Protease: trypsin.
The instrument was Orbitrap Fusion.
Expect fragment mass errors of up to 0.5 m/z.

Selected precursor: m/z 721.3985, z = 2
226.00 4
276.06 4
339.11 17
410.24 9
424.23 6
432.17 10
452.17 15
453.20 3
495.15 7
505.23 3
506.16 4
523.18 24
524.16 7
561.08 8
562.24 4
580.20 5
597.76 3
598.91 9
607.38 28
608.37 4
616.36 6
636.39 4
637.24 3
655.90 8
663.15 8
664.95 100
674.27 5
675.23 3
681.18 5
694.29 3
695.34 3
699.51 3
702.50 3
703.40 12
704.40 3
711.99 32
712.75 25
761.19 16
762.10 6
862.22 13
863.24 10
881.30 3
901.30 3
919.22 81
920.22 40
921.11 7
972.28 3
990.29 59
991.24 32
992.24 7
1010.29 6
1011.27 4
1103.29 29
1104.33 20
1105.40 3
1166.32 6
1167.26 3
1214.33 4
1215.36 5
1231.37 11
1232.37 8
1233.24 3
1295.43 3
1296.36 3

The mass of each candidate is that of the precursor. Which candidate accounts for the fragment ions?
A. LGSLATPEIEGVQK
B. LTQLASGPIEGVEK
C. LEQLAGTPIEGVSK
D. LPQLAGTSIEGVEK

Final answer: D, LPQLAGTSIEGVEK. b and y ions matched: 5 for A, 9 for B, 2 for C and 21 for D.

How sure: 0.99
Annotation:
mz,ion
276.06,y2
432.17,y4
561.08,y5
674.27,y6
761.19,y7
862.22,y8
919.22,y9
990.29,y10
1103.29,y11
1231.37,y12
616.36,y12^2+
664.95,y13^2+
339.11,b3
452.17,b4
523.18,b5
580.20,b6
681.18,b7
881.30,b9
1010.29,b10
1166.32,b12
1295.43,b13
901.30,y9-H2O
972.28,y10-H2O
607.38,y12-H2O^2+
505.23,b5-H2O
506.16,b5-NH3
663.15,b7-H2O
424.23,a4
495.15,a5
711.99,precursor-H2O^2+
453.20,b4 isotope
524.16,b5 isotope
675.23,y6 isotope
762.10,y7 isotope
920.22,y9 isotope
991.24,y10 isotope
1011.27,b10 isotope
1104.33,y11 isotope
1167.26,b12 isotope
1232.37,y12 isotope
1296.36,b13 isotope